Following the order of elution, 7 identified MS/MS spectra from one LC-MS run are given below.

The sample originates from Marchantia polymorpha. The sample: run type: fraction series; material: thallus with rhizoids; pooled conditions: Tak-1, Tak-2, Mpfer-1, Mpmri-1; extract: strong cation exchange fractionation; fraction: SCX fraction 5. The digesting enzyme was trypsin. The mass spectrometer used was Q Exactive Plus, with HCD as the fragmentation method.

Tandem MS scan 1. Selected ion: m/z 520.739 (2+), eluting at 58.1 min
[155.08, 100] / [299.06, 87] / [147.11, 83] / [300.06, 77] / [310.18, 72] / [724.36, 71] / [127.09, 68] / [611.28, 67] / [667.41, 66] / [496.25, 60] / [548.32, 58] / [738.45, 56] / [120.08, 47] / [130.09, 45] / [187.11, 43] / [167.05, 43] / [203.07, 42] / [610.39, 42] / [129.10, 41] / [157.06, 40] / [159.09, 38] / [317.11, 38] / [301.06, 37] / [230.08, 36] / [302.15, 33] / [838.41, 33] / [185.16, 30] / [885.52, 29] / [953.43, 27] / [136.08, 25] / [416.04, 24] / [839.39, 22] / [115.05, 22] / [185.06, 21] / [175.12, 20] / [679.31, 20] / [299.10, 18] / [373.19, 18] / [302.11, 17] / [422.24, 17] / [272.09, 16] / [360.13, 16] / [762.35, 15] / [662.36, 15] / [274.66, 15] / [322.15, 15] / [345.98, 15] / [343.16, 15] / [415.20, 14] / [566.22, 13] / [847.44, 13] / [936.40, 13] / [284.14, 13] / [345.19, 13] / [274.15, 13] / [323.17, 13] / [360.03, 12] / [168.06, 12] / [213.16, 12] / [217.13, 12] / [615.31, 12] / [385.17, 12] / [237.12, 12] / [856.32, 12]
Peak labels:
| m/z | ion |
|---|---|
| 147.11 | y_1+ +K |
| 310.18 | y_2+ +Y |
| 496.25 | y_3+ +W |
| 611.28 | y_4+ +D |
| 724.36 | y_5+ +L |
| 838.41 | y_6+ +N |
| 953.43 | y_7+ +N[Deamidated] |
| 203.07 | b_2+ +SN[Deamidated] |
| 317.11 | b_3+ +N |
| 129.10 | y_1-H2O+ |
| 130.09 | y_1-NH3+ |
| 936.40 | y_7-NH3+ |
| 185.06 | b_2-H2O+ |
| 299.10 | b_3-H2O+ |
| 343.16 | internal-N[Deamidated]NL |
| 415.20 | internal-LDW |
| 136.08 | Imm-Y |
| 159.09 | Imm-W |
Candidates:
1) SN[Deamidated]NLDWYK, 95%
Source protein: Elongation factor 1-alpha (AXG93_3242s1050, A0A176WIL5)

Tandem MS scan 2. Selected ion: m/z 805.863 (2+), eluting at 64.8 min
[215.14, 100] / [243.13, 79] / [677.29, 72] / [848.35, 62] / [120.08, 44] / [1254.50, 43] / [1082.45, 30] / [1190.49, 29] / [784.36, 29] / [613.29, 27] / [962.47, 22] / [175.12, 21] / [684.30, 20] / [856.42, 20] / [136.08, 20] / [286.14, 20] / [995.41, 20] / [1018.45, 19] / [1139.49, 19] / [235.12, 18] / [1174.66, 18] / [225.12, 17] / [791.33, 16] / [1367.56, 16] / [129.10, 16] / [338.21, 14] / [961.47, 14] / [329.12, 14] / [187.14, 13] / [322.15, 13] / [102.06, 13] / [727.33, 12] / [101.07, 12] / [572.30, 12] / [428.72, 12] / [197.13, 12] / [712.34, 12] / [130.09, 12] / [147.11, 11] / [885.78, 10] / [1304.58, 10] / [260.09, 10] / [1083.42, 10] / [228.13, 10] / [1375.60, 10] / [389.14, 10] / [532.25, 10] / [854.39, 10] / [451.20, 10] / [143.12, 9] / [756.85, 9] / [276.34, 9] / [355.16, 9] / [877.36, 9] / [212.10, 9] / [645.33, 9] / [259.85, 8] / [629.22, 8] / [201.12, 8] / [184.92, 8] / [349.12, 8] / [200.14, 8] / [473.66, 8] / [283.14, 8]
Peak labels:
| m/z | ion |
|---|---|
| 175.12 | y_1+ +R |
| 322.15 | y_2+ +M[Oxidation] |
| 451.20 | y_3+ +E |
| 677.29 | y_5+ +PE |
| 791.33 | y_6+ +N |
| 848.35 | y_7+ +G |
| 995.41 | y_8+ +F |
| 1082.45 | y_9+ +S |
| 1254.50 | y_11+ +GD |
| 684.30 | y_12++ +I |
| 243.13 | b_2+ +EI |
| 613.29 | y_5-CH4SO+ |
| 727.33 | y_6-CH4SO+ |
| 784.36 | y_7-CH4SO+ |
| 1018.45 | y_9-CH4SO+ |
| 225.12 | b_2-H2O+ |
| 338.21 | b_3-H2O+ |
| 102.06 | a_1+ |
| 215.14 | a_2+ |
| 212.10 | internal-NP |
| 260.09 | internal-GDS |
| 286.14 | internal-IGD |
| 120.08 | Imm-F |
Candidates:
1) EIIGDSFGNPEEM[Oxidation]R at M+1, 99%
Source protein: Uncharacterized protein (AXG93_2508s1120, A0A176WDJ4)

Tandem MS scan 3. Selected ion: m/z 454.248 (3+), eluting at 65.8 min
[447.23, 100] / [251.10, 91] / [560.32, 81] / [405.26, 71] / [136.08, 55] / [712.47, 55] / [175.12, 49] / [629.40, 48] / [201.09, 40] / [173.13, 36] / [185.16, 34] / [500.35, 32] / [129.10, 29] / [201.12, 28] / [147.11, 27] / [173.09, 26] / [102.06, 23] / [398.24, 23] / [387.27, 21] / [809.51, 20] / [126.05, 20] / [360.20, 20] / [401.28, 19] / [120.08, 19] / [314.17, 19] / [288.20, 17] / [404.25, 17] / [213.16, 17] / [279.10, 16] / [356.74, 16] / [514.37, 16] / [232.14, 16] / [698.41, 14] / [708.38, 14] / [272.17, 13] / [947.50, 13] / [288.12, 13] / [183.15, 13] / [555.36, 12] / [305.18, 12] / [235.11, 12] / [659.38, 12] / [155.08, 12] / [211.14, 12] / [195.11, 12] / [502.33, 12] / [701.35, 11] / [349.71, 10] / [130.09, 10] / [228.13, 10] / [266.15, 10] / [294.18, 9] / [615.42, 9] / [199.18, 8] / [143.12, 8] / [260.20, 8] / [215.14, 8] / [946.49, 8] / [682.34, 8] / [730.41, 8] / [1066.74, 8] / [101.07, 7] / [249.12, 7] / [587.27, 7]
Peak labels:
| m/z | ion |
|---|---|
| 175.12 | y_1+ +R |
| 232.14 | y_2+ +G |
| 360.20 | y_3+ +Q |
| 447.23 | y_4+ +S |
| 560.32 | y_5+ +L |
| 659.38 | y_6+ +V |
| 730.41 | y_7+ +A |
| 946.49 | y_9+ +TD |
| 201.09 | b_2+ +AE |
| 314.17 | b_3+ +I |
| 682.34 | b_7-H2O+ |
| 173.09 | a_2+ |
| 288.12 | internal-TDA |
| 101.07 | Imm-Q |
| 102.06 | Imm-E |
| 947.50 | y_9+ isotope |
Candidates:
1) AEIVTDAVLSQGR at M+2, 99%

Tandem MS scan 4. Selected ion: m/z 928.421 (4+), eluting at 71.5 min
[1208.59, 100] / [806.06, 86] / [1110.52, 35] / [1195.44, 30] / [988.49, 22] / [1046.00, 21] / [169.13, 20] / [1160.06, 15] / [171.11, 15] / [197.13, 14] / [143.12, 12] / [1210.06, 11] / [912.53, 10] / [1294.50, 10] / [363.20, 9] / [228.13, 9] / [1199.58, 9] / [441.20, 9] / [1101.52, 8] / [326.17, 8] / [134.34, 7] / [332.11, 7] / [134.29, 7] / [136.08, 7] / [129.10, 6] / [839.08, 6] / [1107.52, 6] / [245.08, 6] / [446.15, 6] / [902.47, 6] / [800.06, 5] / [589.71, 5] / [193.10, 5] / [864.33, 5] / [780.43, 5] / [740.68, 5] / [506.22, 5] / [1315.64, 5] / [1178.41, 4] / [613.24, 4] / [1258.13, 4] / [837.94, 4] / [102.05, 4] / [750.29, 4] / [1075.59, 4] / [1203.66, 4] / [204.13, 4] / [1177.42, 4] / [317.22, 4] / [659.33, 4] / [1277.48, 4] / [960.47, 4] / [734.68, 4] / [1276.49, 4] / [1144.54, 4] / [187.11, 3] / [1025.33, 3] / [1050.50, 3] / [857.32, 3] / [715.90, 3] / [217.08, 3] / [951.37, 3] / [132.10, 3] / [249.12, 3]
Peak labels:
| m/z | ion |
|---|---|
| 204.13 | y_2+ +GK |
| 317.22 | y_3+ +L |
| 912.53 | y_8+ |
| 1075.59 | y_9+ +Y |
| 1203.66 | y_10+ +Q |
| 715.90 | y_12++ +KV |
| 780.43 | y_13++ +E |
| 837.94 | y_14++ +D |
| 902.47 | y_15++ +E |
| 988.49 | y_17++ +GD |
| 659.33 | y_17+++ |
| 1046.00 | y_18++ +D |
| 1110.52 | y_19++ +E |
| 740.68 | y_19+++ |
| 1160.06 | y_20++ +V |
| 1208.59 | y_21++ +P |
| 806.06 | y_21+++ |
| 1258.13 | y_22++ +V |
| 839.08 | y_22+++ |
| 1315.64 | y_23++ +D |
| 171.11 | b_2+ +VA |
| 228.13 | b_3+ +G |
| 506.22 | b_5+ +YD |
| 750.29 | b_7+ +DE |
| 864.33 | b_8+ +N |
| 951.37 | b_9+ +S |
| 1195.44 | b_11+ +ED |
| 1294.50 | b_12+ +V |
| 129.10 | y_1-H2O+ |
| 187.11 | y_2-NH3+ |
| 1101.52 | y_19-H2O++ |
| 1199.58 | y_21-H2O++ |
| 1177.42 | b_11-H2O+ |
| 1178.41 | b_11-NH3+ |
| 1276.49 | b_12-H2O+ |
| 1277.48 | b_12-NH3+ |
| 143.12 | a_2+ |
| 169.13 | internal-VP-CO |
| 197.13 | internal-VP |
| 217.08 | internal-SE |
| 245.08 | internal-DE |
| 326.17 | internal-PVE |
| 332.11 | internal-SED |
| 441.20 | internal-EDVP |
| 446.15 | internal-DENS |
| 613.24 | internal-PVEDGD |
| 102.05 | Imm-E |
| 136.08 | Imm-Y |
Candidates:
1) VAGYDDENSEDVPVEDGDEDEKVQYPNRVELGK at M+1, 99%
Source protein: Uncharacterized protein (AXG93_1658s1030, A0A176WNS5)

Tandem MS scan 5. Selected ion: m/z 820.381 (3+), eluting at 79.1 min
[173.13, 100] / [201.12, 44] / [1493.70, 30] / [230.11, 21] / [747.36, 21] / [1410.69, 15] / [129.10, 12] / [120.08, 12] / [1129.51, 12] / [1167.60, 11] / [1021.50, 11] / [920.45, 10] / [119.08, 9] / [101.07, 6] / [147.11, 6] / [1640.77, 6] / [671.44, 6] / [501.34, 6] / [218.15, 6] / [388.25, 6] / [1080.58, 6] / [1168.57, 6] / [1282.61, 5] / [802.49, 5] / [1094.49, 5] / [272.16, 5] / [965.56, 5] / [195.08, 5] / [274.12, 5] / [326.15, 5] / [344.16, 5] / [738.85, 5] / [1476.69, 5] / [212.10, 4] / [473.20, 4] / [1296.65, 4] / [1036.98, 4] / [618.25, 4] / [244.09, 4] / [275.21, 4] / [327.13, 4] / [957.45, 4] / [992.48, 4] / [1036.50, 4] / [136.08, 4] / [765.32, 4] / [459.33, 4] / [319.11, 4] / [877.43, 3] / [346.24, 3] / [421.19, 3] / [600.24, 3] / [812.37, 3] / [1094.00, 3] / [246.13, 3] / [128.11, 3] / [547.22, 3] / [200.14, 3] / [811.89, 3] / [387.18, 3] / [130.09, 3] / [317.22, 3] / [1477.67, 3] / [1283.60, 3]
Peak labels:
| m/z | ion |
|---|---|
| 147.11 | y_1+ +K |
| 275.21 | y_2+ +K |
| 346.24 | y_3+ +A |
| 459.33 | y_4+ +L |
| 920.45 | y_8+ |
| 1021.50 | y_9+ +T |
| 1168.57 | y_10+ +F |
| 1282.61 | y_11+ +N |
| 1493.70 | y_13+ +PN |
| 747.36 | y_13++ |
| 1640.77 | y_14+ +F |
| 877.43 | y_15++ +L |
| 957.45 | y_16++ +C[Carbamidomethyl] |
| 1094.00 | y_19++ +DGT |
| 1129.51 | y_20++ +A |
| 201.12 | b_2+ +TV |
| 272.16 | b_3+ +A |
| 387.18 | b_4+ +D |
| 129.10 | y_1-H2O+ |
| 130.09 | y_1-NH3+ |
| 738.85 | y_13-NH3++ |
| 811.89 | y_14-H2O++ |
| 812.37 | y_14-NH3++ |
| 173.13 | a_2+ |
| 200.14 | internal-AK |
| 212.10 | internal-PN |
| 244.09 | internal-ADG |
| 246.13 | internal-C[Carbamidomethyl]L-CO |
| 274.12 | internal-C[Carbamidomethyl]L |
| 319.11 | internal-GTC[Carbamidomethyl] |
| 326.15 | internal-PNN |
| 421.19 | internal-C[Carbamidomethyl]LF |
| 120.08 | Imm-F |
| 1094.49 | y_19++ isotope |
Candidates:
1) TVADGTC[Carbamidomethyl]LFPNNFTGC[Carbamidomethyl]EDLAKK at M+1, 90%
Source protein: Photosystem I reaction center subunit N, chloroplastic (AXG93_2779s1190, A0A176W4N1)

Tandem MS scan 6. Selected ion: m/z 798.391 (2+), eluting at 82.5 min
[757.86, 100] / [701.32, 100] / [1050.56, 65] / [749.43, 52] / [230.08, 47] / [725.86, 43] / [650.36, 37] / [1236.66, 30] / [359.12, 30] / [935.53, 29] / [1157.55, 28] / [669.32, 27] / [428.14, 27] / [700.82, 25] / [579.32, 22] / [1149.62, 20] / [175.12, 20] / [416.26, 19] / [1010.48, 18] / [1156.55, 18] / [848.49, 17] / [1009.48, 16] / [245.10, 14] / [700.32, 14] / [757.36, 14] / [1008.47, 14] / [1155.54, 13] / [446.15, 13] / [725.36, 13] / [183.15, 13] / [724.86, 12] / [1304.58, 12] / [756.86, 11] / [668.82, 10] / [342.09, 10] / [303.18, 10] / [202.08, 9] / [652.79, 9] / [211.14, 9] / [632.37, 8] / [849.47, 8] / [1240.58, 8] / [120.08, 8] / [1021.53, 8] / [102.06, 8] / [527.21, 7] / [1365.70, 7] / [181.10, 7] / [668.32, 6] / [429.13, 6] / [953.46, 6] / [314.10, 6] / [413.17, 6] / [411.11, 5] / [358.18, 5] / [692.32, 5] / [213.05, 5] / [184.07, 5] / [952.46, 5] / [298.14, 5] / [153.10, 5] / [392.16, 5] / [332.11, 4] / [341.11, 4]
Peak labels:
| m/z | ion |
|---|---|
| 175.12 | y_1+ +R |
| 303.18 | y_2+ +Q |
| 416.26 | y_3+ +L |
| 579.32 | y_4+ +Y |
| 650.36 | y_5+ +A |
| 749.43 | y_6+ +V |
| 848.49 | y_7+ +V |
| 935.53 | y_8+ +S |
| 1050.56 | y_9+ +D |
| 1149.62 | y_10+ +V |
| 1236.66 | y_11+ +S |
| 1365.70 | y_12+ +E |
| 230.08 | b_2+ +ND |
| 359.12 | b_3+ +E |
| 446.15 | b_4+ +S |
| 213.05 | b_2-NH3+ |
| 341.11 | b_3-H2O+ |
| 342.09 | b_3-NH3+ |
| 428.14 | b_4-H2O+ |
| 527.21 | b_5-H2O+ |
| 202.08 | a_2+ |
| 314.10 | internal-DES-H2O |
| 332.11 | internal-DES |
| 102.06 | Imm-E |
Candidates:
1) NDESVDSVVAYLQR at M+1, 99%

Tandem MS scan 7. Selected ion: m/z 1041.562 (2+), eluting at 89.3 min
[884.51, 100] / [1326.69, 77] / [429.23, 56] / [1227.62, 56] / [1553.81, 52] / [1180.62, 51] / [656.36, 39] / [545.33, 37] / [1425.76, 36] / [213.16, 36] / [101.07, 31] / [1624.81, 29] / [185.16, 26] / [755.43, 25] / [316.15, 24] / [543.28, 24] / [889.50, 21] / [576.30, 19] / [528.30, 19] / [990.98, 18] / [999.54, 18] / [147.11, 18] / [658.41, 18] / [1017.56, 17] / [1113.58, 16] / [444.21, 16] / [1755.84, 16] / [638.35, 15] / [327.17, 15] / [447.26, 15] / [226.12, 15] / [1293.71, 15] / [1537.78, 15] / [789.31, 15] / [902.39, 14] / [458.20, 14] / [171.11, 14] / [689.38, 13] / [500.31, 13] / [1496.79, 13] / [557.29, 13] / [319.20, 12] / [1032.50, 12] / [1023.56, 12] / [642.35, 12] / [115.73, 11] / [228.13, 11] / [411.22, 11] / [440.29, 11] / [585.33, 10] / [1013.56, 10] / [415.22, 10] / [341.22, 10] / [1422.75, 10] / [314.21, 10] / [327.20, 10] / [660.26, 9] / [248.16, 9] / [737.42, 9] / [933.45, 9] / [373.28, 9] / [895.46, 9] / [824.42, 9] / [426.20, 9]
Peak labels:
| m/z | ion |
|---|---|
| 147.11 | y_1+ +K |
| 373.28 | y_3+ +LL |
| 545.33 | y_5+ +GD |
| 658.41 | y_6+ +I |
| 884.51 | y_8+ +PE |
| 999.54 | y_9+ +D |
| 1113.58 | y_10+ +N |
| 557.29 | y_10++ |
| 1227.62 | y_11+ +N |
| 1326.69 | y_12+ +V |
| 1425.76 | y_13+ +V |
| 1496.79 | y_14+ +A |
| 1553.81 | y_15+ +G |
| 213.16 | b_2+ +LV |
| 314.21 | b_3+ +T |
| 429.23 | b_4+ +D |
| 528.30 | b_5+ +V |
| 585.33 | b_6+ +G |
| 656.36 | b_7+ +A |
| 755.43 | b_8+ +V |
| 411.22 | b_4-H2O+ |
| 638.35 | b_7-H2O+ |
| 737.42 | b_8-H2O+ |
| 185.16 | a_2+ |
| 500.31 | a_5+ |
| 171.11 | internal-AV |
| 228.13 | internal-VGA |
| 316.15 | internal-VTD |
| 327.20 | internal-VGAV |
| 415.22 | internal-VTDV |
Candidates:
1) LVTDVGAVVNNDPEIGDLLK at M+1, 99%
Source protein: Alpha-1,4 glucan phosphorylase (AXG93_1335s1250, A0A176W7D3)